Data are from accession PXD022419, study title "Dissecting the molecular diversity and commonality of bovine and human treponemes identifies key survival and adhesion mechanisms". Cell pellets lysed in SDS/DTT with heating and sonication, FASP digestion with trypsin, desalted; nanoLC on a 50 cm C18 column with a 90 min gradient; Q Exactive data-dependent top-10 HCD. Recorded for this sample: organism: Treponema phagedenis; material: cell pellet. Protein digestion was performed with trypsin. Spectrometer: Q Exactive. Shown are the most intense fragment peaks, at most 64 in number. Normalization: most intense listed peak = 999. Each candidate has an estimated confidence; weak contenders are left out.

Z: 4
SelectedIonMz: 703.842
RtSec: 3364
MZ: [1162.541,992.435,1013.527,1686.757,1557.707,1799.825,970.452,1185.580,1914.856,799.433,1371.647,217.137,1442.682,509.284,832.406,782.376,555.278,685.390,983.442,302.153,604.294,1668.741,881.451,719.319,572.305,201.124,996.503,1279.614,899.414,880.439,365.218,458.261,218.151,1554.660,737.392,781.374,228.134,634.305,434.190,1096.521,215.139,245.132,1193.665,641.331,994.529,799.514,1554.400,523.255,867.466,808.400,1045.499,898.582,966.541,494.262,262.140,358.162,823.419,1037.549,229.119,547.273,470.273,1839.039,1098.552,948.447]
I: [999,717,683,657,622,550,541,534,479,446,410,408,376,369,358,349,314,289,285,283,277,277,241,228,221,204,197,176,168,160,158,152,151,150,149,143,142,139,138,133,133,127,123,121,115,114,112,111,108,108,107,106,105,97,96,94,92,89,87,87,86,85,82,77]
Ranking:
1) KSEINLNVDIEDAGESKAEEFEFAK | 99%
PTMs: none | Formula: C122H190N30O46 | Monoisotopic mass: 2811.3450 Da | Share of listed intensity explained: 51% | Cleavages seen: 18 of 24 | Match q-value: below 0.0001 | Source protein: Uncharacterized protein (FUT82_10830, A0A0B7GVH1) | Residues: 255-279 | Residues the ladder does not order: K1-I4, G14-E15, A24-K25
Explained peaks:
201.124	y2-NH3
218.151	y2
228.134	IN internal
229.119	DI internal
358.162	DIE internal
365.218	y3
458.261	b4
494.262	y4
555.278	b5-NH3
572.305	b5
641.331	y5
685.390	b6
799.433	b7
899.414	y7
970.452	y8
996.503	b9-NH3
1013.527	b9
1098.552	y9
1185.580	y10
1371.647	y12
1442.682	y13
1557.707	y14
1668.741	y15-H2O
1686.757	y15
1799.825	y16
1914.856	y17
Likely interfering peptide: VFENHNSATIIVFSGDLDK (3+), giving y2 262.140, y5 547.273, y6 634.305, y7 781.374, y8 880.439